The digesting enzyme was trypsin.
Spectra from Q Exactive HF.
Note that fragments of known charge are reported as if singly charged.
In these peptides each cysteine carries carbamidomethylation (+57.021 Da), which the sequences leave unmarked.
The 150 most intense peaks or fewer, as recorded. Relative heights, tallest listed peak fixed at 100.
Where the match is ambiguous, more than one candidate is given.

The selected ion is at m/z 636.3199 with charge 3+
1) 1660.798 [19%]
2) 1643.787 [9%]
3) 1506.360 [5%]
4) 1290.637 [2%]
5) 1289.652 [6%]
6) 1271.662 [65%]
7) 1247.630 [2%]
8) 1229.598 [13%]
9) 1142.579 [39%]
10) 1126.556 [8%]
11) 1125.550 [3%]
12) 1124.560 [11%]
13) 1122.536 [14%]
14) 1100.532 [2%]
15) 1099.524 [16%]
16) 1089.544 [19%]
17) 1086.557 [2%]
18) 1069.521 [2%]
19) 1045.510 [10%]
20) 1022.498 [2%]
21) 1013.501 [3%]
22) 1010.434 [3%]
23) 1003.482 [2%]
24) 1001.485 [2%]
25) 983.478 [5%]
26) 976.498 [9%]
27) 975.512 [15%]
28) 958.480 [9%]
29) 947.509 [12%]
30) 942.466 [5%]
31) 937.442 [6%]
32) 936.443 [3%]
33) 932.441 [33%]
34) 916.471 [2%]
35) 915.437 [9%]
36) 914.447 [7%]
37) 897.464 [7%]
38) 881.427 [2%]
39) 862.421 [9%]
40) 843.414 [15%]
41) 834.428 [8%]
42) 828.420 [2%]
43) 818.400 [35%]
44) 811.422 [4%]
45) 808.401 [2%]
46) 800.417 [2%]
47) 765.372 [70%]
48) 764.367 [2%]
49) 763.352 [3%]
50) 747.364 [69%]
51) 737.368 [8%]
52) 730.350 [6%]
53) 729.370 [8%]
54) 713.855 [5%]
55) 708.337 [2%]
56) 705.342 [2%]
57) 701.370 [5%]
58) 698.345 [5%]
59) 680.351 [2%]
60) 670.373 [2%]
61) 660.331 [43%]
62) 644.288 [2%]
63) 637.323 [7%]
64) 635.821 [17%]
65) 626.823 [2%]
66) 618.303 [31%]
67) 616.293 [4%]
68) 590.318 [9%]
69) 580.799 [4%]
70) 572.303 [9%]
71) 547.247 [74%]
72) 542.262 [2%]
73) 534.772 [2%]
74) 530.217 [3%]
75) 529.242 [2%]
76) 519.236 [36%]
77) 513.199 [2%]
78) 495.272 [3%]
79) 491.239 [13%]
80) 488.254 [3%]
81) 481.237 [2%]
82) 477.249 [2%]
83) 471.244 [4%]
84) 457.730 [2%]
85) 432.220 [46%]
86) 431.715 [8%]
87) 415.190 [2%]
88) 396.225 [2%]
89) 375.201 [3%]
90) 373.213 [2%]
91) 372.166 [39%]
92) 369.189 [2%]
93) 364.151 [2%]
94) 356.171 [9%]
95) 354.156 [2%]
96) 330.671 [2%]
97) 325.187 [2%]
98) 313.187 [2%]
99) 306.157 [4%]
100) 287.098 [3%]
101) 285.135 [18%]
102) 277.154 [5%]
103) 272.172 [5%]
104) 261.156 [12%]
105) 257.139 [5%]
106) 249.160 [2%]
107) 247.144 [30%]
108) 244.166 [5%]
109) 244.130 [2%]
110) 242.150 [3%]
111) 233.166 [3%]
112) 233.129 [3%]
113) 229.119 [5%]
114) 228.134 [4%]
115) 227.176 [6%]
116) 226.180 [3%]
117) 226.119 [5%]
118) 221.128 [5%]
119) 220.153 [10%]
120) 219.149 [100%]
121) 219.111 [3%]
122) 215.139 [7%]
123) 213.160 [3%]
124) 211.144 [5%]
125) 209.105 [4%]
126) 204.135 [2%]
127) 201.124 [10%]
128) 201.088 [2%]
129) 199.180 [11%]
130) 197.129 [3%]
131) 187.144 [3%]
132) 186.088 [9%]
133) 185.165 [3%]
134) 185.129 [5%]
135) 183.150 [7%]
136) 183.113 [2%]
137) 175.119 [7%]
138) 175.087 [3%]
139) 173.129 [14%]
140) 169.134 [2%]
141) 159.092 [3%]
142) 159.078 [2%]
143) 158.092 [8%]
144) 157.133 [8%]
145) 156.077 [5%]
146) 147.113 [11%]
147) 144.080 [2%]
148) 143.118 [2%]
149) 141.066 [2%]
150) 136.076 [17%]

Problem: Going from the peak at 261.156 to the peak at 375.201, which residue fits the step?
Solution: The peaks are 114.045 apart, matching asparagine (N) with residue mass 114.043.

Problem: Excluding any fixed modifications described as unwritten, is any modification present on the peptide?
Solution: Modifications to report: none.

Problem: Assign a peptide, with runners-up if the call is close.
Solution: FVYAHFPINASIDGNNK
Assignment confidence: 0.99

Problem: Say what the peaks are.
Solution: 136.076 -> imm(Y), 141.066 -> int AS-H2O, 147.113 -> y1, 158.092 -> int NA-CO, 159.078 -> int AS, 173.129 -> int SI-CO, 183.113 -> int SI-H2O, 183.150 -> int PI-CO, 186.088 -> int NA, 201.124 -> int SI, 209.105 -> int AH, 211.144 -> int PI, 219.149 -> a2, 220.153 -> a2 iso1, 228.134 -> int IN, 229.119 -> int ID, 244.130 -> y2-NH3, 247.144 -> b2, 257.139 -> int HF-CO, 261.156 -> y2, 285.135 -> int HF, 287.098 -> int DGN, 325.187 -> int PIN, 330.671 -> y6++, 356.171 -> int AHF, 372.166 -> int YAH, 375.201 -> y3, 396.225 -> int PINA, 415.190 -> y4-NH3, 431.715 -> b7++, 432.220 -> y4, 488.254 -> b8++, 495.272 -> int HFPI, 519.236 -> int YAHF, 529.242 -> y5-H2O, 530.217 -> y5-NH3, 547.247 -> y5, 580.799 -> b10++, 618.303 -> b5, 660.331 -> y6, 705.342 -> y13-NH3++, 713.855 -> y13++, 729.370 -> b13-H2O++, 747.364 -> y7, 765.372 -> b6, 818.400 -> y8, 834.428 -> a7, 862.421 -> b7, 932.441 -> y9, 947.509 -> a8, 975.512 -> b8, 1089.544 -> b9, 1124.560 -> y11-H2O, 1142.579 -> y11, 1229.598 -> b11-H2O, 1247.630 -> b11, 1289.652 -> y12, 1643.787 -> y15-NH3, 1660.798 -> y15

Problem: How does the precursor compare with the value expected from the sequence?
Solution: +0.3 ppm, based on a calculated m/z of 636.3197.

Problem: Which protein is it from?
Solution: Large ribosomal subunit protein uL6x (RPL9D, Q9SZX9), residues 97 to 113; the same sequence is also encoded elsewhere (other genes: 2).